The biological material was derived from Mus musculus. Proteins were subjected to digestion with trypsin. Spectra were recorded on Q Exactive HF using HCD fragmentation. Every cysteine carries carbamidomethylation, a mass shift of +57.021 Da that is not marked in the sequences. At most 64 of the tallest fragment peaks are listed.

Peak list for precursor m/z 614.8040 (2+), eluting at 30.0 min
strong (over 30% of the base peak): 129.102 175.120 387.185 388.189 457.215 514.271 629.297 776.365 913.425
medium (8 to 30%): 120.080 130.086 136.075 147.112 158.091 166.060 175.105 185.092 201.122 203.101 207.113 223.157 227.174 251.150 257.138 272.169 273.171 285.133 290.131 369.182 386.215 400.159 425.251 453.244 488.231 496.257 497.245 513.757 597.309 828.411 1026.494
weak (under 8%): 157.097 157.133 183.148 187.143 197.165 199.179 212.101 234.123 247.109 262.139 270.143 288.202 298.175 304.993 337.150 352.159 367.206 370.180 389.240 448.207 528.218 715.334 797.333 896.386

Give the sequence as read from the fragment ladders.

The neutral mass is 1227.593 Da for the 2+ precursor at m/z 614.8040.

Take water plus a proton (19.018) as the start and read the y series from the C-terminus:
y1 175.120: +156.102 = R
y3 386.215: +211.095 = a gap consistent with N + P
y4 514.271: +128.056 = Q
y5 629.297: +115.026 = D
y6 776.365: +147.068 = F
y7 913.425: +137.060 = H
y8 1026.494: +113.069 = L/I
Taking the last y ion from MH+ leaves 202.11 = a mass that would fit T + T

For the b series, read from the N-terminus and start from a proton (1.007):
b2 203.101: +202.094 = a gap consistent with A + M, or T + T
b4 453.244: +250.143 = a gap consistent with H + L/I
b6 715.334: +262.090 = a gap consistent with D + F, or M + M

Partial sequence: <gap 202.094>LHFDQ<gap 211.095>R. L stands for leucine or isoleucine, which have the same mass.

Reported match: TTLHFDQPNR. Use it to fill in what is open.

TT accounts for the 202.094 gap (calc. 202.095).
PN accounts for the 211.095 gap (calc. 211.096).
Calculated mass 1227.600 Da; observed 1227.593 Da.

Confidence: near certain
Annotation:
120.08: Imm-F
158.09: y1-NH3
175.11: a2
175.12: y1
185.09: b2-H2O
203.10: b2
212.10: internal-PN
223.16: internal-LH-CO
251.15: internal-LH
257.14: internal-HF-CO
285.13: internal-HF
298.18: b3-H2O
369.18: y3-NH3
386.22: y3
400.16: internal-HFD
425.25: a4
448.21: y7-H2O++
453.24: b4
457.22: y7++
496.26: y4-H2O
497.25: y4-NH3
513.76: y8++
514.27: y4
528.22: internal-HFDQ
629.30: y5
715.33: b6
776.37: y6
896.39: y7-NH3
913.43: y7
1026.49: y8